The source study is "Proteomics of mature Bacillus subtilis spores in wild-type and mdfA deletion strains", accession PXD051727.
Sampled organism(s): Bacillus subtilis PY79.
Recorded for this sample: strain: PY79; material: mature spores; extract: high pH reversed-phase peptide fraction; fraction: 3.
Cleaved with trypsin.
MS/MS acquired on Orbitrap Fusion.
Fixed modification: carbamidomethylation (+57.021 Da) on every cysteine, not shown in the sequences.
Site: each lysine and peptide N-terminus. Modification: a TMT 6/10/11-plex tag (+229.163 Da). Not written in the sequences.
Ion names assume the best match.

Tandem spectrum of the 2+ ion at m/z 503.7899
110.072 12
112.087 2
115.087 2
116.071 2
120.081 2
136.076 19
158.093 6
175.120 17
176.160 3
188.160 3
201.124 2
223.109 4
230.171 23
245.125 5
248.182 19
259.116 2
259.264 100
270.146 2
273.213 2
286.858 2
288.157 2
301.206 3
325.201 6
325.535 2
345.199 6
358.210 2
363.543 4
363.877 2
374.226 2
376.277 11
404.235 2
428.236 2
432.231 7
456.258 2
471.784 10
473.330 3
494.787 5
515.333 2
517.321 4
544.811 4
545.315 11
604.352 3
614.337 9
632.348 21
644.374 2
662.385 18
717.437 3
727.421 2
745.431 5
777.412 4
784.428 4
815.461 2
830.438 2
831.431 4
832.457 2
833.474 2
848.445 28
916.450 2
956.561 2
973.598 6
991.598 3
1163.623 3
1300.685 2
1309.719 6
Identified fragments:
y(1) 175.120
y(6) 662.385
b(1) 345.199
b(2) 432.231
b(3) 545.315
b(4) 632.348
b(5) 745.431
b(6) 832.457
y(1)-NH3 158.093
y(2)-NH3 245.125
y(3)-NH3 358.210
y(6)-H2O 644.374
b(4)-H2O 614.337
b(5)-H2O 727.421
a(2) 404.235
a(3) 517.321
a(4) 604.352
a(5) 717.437
parent-H2O++ 494.787
internal-SIS-H2O 270.146
internal-SIS 288.157
imm(R-NH3) 112.087
tag ion 230.171
Peptide call: DSISLSR - 0.99
Elemental formula: C39[13C]4H76N11[15N]O15 | Precursor mass error: -0.5 ppm | Backbone bonds with an ion: 6 of 6 | Order taken from the database: none